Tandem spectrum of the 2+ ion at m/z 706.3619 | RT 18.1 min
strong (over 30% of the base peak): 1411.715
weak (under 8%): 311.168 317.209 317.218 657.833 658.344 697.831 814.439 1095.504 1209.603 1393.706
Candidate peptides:
#1 PNVDATRPEDLGK | 90%
Molecular formula: C59H98N18O22 | Theoretical neutral mass: 1410.7103 Da | Precursor mass error: -0.8 ppm | Explained intensity: 94%
Fragment annotation:
317.22 y3
658.34 y6
814.44 y7
657.83 y12^2
311.17 b3
1095.50 b10
1411.72 precursor

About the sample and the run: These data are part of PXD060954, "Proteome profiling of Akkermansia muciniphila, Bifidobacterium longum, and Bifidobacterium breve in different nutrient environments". The biological material was derived from Akkermansia muciniphila ATCC BAA-835. Digested with trypsin. Acquired on timsTOF Pro.